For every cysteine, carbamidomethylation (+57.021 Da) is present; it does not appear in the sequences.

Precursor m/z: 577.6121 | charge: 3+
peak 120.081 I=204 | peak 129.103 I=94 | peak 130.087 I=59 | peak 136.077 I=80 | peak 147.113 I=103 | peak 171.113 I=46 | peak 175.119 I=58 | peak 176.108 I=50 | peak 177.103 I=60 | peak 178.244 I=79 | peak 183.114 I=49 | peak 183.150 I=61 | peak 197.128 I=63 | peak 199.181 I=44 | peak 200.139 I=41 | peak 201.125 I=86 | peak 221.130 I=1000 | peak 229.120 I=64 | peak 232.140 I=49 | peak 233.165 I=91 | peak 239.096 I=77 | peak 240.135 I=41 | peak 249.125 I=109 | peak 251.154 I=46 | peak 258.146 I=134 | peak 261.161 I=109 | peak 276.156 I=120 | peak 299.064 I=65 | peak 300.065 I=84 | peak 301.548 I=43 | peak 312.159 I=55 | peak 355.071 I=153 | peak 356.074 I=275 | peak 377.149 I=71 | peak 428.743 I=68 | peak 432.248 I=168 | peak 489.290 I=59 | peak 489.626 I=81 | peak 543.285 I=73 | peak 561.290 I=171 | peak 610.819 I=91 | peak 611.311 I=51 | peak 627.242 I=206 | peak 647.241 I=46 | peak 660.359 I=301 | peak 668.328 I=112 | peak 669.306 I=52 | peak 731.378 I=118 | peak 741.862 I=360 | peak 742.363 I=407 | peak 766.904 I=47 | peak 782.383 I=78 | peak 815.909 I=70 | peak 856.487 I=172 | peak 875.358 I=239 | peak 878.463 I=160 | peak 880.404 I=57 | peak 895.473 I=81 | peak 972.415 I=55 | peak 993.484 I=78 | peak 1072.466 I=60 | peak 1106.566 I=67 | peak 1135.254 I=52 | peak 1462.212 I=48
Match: TFFDNIDPVVEGVEK with a sodium ion in place of a proton (+21.982 Da); the site is not settled, probability 90%
Source protein: F-ATPase gamma subunit (CELE_Y69A2AR.18, Q95XJ0) | Taxon: Caenorhabditis elegans
Peak identities: 147.113 = y1, 276.156 = y2, 432.248 = y4, 561.290 = y5, 660.359 = y6, 856.487 = y8, 428.743 = y8 2+, 993.484 = y9, 1106.566 = y10, 610.819 = y11 2+, 668.328 = y12 2+, 741.862 = y13 2+, 249.125 = b2, 875.358 = b7, 972.415 = b8, 129.103 = y1-H2O, 130.087 = y1-NH3, 258.146 = y2-H2O, 543.285 = y5-H2O, 221.130 = a2, 197.128 = PV internal, 201.125 = VE-CO internal, 229.120 = VE internal, 377.149 = FDN internal, 120.081 = F immonium, 742.363 = y13 2+ isotope

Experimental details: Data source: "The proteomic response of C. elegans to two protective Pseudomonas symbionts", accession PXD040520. Taxon: Caenorhabditis elegans. The sample: material: whole body; genotype: wild type; treatment: Pseudomonas lurida MYb11; time: 12 h post L4 (young adult); medium: peptone-free medium plates. Digestion protease: trypsin. How were the spectra acquired? On Orbitrap Fusion Lumos, using HCD.